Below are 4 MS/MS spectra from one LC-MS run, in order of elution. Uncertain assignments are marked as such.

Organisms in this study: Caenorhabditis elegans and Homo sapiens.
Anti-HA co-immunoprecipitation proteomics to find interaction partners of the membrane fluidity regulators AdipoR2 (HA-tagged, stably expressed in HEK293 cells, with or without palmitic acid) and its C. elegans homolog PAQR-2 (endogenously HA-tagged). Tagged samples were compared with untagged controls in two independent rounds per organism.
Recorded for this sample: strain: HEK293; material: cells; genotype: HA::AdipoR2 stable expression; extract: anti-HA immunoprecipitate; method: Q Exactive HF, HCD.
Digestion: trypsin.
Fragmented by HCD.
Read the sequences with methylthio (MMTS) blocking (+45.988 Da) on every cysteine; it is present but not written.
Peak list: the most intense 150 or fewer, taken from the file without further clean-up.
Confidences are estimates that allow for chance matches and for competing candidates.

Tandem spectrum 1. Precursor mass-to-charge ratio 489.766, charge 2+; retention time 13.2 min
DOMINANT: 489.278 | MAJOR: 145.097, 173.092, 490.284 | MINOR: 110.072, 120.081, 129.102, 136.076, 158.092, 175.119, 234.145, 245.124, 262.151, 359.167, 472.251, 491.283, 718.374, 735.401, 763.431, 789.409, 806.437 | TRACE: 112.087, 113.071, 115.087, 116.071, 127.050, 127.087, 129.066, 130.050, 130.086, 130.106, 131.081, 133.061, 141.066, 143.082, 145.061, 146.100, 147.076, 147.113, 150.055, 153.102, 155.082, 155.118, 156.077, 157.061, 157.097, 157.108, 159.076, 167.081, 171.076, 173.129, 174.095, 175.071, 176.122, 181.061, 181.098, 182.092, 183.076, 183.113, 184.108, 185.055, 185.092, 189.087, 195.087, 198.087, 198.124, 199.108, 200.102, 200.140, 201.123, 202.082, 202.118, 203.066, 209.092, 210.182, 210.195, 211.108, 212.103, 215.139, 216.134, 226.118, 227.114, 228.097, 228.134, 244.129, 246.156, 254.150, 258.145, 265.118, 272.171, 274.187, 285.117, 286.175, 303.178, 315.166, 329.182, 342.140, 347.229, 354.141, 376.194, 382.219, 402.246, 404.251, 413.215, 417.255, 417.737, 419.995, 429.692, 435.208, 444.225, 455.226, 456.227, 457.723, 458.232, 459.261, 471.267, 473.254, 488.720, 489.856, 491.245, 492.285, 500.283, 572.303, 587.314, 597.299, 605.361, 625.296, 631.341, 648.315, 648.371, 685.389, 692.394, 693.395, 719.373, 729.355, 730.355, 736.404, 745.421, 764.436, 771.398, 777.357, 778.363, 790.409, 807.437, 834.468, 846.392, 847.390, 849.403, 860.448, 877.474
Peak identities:
y1 +K 147.113
y2 +S 234.145
y3 +L 347.229
y4 +G 404.251
y6 +R(cit)S 648.371
y7 +S 735.401
y8 +A 806.437
y9 +A 877.474
b2 +TA 173.092
b3 +A 244.129
y1-18 129.102
y1-17 130.086
y6-17 631.341
y7-17 718.374
y8-17 789.409
y9-17 860.448
b2-18 155.082
b3-18 226.118
a2 145.097
a3 216.134
SGL internal 258.145
y1-18 13C 130.106
a2 13C 146.100
b2 13C 174.095
y7-17 13C 719.373
y7 13C 736.404
y8-17 13C 790.409
y8 13C 807.437
Peptide candidates:
1) TAASR(cit)SGLSK (confidence 90%)
Matched intensity: 29% | Taxon: Homo sapiens | Observed mass: 977.517 Da

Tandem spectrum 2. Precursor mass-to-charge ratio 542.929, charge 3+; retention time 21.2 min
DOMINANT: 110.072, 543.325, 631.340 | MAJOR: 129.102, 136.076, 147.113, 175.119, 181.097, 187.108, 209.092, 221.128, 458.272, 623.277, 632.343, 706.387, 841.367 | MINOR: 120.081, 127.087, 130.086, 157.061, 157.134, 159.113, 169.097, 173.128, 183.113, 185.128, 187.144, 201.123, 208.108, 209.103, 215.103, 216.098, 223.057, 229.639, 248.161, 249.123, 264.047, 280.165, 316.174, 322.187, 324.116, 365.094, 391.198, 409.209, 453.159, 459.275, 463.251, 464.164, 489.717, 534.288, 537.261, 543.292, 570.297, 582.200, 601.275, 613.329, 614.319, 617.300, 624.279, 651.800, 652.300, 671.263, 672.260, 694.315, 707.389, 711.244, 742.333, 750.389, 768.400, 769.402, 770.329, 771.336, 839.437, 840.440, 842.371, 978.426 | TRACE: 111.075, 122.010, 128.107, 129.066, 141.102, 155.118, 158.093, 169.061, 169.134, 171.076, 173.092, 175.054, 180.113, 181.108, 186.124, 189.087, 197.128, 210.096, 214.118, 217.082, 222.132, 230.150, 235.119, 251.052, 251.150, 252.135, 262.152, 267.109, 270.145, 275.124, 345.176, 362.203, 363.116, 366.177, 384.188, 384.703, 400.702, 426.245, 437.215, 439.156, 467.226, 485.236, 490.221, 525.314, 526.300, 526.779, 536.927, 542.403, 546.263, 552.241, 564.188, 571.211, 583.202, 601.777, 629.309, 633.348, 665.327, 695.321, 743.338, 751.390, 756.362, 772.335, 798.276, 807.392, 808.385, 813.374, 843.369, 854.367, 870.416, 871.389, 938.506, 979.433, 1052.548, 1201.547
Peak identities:
y1 +K 147.113
y2 +T 248.161
y3 +N 362.203
y4 +T 463.251
y5 +A 534.288
y6 +P 631.340
y6^2+ 316.174
y7 +H 768.400
y7^2+ 384.703
y8 +A 839.437
y9 +V 938.506
y10 +N 1052.548
y10^2+ 526.779
y11 +C 1201.547
y11^2+ 601.275
y12^2+ +T 651.800
y1-18 129.102
y1-17 130.086
y2-18 230.150
y3-17 345.176
y3-17^2+ 173.092
y6-18 613.329
y6-17 614.319
y7-18 750.389
b2-18 208.108
b2-17 209.092
b4-17 409.209
b6-18 671.263
b7-18 770.329
b8-18 841.367
b9-18 978.426
b9-18^2+ 489.717
precursor-18^3+ 536.927
PA-28 internal 141.102
PA internal 169.097
PV-28 internal 169.134
VT-28 internal 173.128
AH-28 internal 181.108
VT-18 internal 183.113
NV-28 internal 186.124
PV internal 197.128
VT internal 201.123
AH internal 209.103
NV internal 214.118
TN internal 216.098
TC-28 internal 223.057
HP internal 235.119
TC internal 251.052
PAT-18 internal 252.135
CN internal 264.047
PAT internal 270.145
CNV internal 363.116
TCN internal 365.094
PATN internal 384.188
VTCN internal 464.164
PATNT internal 485.236
imm H 110.072
imm H 13C 111.075
b2-17 13C 210.096
b9-18^2+ 13C 490.221
precursor-18^3+ 13C 537.261
y11^2+ 13C 601.777
y6 13C 632.343
y6 13C2 633.348
y12^2+ 13C 652.300
y7-18 13C 751.390
y7 13C 769.402
b7-18 13C 771.336
b7-18 13C2 772.335
y8 13C 840.440
b8-18 13C 842.371
b8-18 13C2 843.369
b9-18 13C 979.433
Peptide candidates:
1) QPVTCNVAHPATNTK (confidence 99%)
Matched intensity: 51% | Observed mass: 1625.765 Da

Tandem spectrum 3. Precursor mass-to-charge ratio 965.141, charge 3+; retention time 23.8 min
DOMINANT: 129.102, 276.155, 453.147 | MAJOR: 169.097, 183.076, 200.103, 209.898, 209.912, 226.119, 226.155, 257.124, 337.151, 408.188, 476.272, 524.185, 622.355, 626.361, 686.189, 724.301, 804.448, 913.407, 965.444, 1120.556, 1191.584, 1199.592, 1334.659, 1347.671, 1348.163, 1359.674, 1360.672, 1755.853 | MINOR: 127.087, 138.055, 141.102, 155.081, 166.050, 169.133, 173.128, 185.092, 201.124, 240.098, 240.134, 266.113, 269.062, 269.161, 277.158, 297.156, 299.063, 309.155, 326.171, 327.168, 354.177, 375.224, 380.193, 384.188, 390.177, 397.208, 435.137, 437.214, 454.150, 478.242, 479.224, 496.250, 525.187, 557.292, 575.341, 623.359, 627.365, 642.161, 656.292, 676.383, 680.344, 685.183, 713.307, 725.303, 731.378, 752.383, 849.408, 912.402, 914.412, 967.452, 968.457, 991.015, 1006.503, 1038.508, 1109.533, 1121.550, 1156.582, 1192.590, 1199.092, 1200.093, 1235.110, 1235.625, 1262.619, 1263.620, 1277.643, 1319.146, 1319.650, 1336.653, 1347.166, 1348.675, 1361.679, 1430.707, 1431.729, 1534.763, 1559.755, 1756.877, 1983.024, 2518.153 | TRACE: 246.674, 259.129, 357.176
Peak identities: no assignments
Peptide candidates: unknown
Observed mass: 2892.401 Da

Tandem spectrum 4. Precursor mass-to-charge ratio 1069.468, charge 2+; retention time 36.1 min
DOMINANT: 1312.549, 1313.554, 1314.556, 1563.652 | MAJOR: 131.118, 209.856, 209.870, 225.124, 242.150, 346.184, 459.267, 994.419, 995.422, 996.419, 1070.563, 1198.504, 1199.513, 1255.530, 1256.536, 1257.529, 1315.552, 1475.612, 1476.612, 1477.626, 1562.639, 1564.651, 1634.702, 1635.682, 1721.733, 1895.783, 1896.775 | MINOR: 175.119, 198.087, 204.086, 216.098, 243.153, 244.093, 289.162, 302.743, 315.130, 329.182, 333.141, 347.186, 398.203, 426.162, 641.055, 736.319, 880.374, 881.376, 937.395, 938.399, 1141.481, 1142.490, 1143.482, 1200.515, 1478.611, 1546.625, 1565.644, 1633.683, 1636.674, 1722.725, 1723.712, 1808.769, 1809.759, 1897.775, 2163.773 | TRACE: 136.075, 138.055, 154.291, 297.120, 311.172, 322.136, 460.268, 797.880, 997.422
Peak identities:
y1 +R 175.119
y3 +GG 289.162
y4 +G 346.184
y5 +L 459.267
y7 +CQ 736.319
y9 +GS 880.374
y10 +G 937.395
y11 +G 994.419
y12 +F 1141.481
y13 +G 1198.504
y14 +G 1255.530
y15 +G 1312.549
y16 +Y 1475.612
y17 +S 1562.639
y18 +A 1633.683
b2 +LQ 242.150
b3 +S 329.182
b2-17 225.124
b3-18 311.172
b4-18 398.203
QS-18 internal 198.087
QS internal 216.098
SSSA internal 333.141
imm Y 136.075
b2 13C 243.153
y4 13C 347.186
y5 13C 460.268
y9 13C 881.376
y10 13C 938.399
y11 13C 995.422
y11 13C2 996.419
y11 13C3 997.422
y12 13C 1142.490
y13 13C 1199.513
y13 13C2 1200.515
y14 13C 1256.536
y14 13C2 1257.529
y15 13C 1313.554
y15 13C2 1314.556
y15 13C3 1315.552
y16 13C 1476.612
y16 13C2 1477.626
y17 13C 1563.652
y17 13C2 1564.651
y17 13C3 1565.644
Peptide candidates:
1) LQSSSASYGGGFGGGSCQLGGGR isolated at M+2 (confidence 99%)
Matched intensity: 74% | Taxon: Homo sapiens | Observed mass: 2136.921 Da (M+2 peak)